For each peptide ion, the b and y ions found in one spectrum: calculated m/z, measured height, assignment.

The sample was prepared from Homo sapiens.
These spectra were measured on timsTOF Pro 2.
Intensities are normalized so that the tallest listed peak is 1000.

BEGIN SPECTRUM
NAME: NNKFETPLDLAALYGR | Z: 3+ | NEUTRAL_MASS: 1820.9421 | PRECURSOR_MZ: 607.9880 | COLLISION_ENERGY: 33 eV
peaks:
395.204 [857] = y3
416.203 [588] = b7^2
504.257 [326] = b4
508.288 [780] = y4
530.259 [396] = b9^2
544.809 [355] = y10^2
579.325 [1000] = y5
586.801 [254] = b10^2
595.332 [270] = y11^2
622.320 [513] = b11^2
650.362 [373] = y6
734.347 [474] = b6
763.446 [578] = y7
831.400 [257] = b7
878.473 [365] = y8
991.557 [357] = y9
1059.510 [231] = b9
END SPECTRUM

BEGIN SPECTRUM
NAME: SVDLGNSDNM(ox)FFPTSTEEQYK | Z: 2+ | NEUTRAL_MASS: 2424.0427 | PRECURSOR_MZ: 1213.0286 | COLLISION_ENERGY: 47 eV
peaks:
310.176 [962] = y2
438.235 [527] = y3
567.277 [679] = y4
797.368 [1000] = y6
884.400 [234] = y7
1049.420 [592] = b10
1082.500 [489] = y9
1196.489 [386] = b11
1229.568 [473] = y10
1343.557 [245] = b12
1541.658 [652] = b14
END SPECTRUM

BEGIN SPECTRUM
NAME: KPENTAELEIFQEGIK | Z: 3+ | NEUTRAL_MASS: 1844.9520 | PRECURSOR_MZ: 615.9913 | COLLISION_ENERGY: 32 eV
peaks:
355.198 [947] = b3
506.751 [1000] = b9^2
636.827 [502] = b11^2
721.388 [556] = y6
770.368 [436] = b7
834.472 [267] = y7
883.452 [213] = b8
963.515 [378] = y8
1012.495 [355] = b9
END SPECTRUM

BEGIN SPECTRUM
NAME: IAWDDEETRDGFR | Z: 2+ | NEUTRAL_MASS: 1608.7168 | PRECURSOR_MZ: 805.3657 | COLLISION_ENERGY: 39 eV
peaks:
322.187 [102] = y2
371.208 [147] = b3
379.209 [1000] = y3
486.235 [253] = b4
494.236 [125] = y4
601.262 [12] = b5
650.337 [76] = y5
730.304 [53] = b6
751.385 [158] = y6
859.347 [69] = b7
880.427 [92] = y7
1009.470 [150] = y8
1116.496 [53] = b9
1124.497 [137] = y9
1231.523 [206] = b10
1239.524 [57] = y10
1288.544 [43] = b11
1425.603 [88] = y11
1435.612 [73] = b12
1496.640 [122] = y12
END SPECTRUM